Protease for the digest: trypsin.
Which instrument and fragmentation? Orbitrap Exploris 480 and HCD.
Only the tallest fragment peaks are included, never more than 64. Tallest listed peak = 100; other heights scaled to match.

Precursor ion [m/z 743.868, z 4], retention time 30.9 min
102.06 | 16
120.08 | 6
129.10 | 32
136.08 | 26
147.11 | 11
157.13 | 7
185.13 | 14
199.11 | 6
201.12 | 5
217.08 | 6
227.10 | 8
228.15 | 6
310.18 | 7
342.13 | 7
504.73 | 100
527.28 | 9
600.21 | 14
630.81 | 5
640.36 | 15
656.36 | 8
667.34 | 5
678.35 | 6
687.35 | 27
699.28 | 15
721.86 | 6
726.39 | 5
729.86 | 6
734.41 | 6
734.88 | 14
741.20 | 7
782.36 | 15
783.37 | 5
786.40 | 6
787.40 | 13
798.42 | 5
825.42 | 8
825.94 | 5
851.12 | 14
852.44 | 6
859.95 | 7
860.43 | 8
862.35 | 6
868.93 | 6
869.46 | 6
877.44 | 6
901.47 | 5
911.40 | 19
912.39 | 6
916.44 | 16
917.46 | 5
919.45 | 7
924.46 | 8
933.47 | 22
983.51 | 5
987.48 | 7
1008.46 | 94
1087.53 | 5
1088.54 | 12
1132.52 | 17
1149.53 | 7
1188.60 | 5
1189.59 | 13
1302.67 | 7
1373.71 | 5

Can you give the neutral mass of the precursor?
2971.443 Da, obtained as 4 × (m/z − 1.00728).

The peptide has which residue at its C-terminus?
Lysine (K).

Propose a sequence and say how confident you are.
RAPMAIM[+15.9949]ESEKIIYSEVPEDEEVYK, good

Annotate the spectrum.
{"102.06": "imm. E", "129.10": "y1-H2O", "136.08": "imm. Y", "147.11": "y1", "157.13": "internal AI-CO", "185.13": "internal AI", "199.11": "internal PE-CO", "217.08": "internal ES", "227.10": "internal PE", "228.15": "b2", "310.18": "y2", "342.13": "internal PED", "504.73": "y8^2", "527.28": "b5", "600.21": "internal PEDEE", "630.81": "b11^2", "640.36": "b6", "667.34": "y5", "678.35": "b12-H2O^2", "687.35": "b12^2", "734.88": "b13-H2O^2", "782.36": "y6", "787.40": "b7", "825.42": "b14^2", "852.44": "b8-CH4SO", "859.95": "b15-H2O^2", "860.43": "b15-NH3^2", "868.93": "b15^2", "911.40": "y7", "916.44": "b8", "924.46": "b16-H2O^2", "933.47": "b16^2", "1008.46": "y8", "1087.53": "b19-NH3^2", "1132.52": "b10", "1373.71": "b12"}

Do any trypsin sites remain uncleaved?
2 missed, following R1 and K11.

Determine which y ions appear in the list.
y1, y2, y5, y6, y7 and y8.

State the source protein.
Heat shock protein Hsp20 (hsp20, Q6LZE5, Methanococcus maripaludis), residues 90 to 114.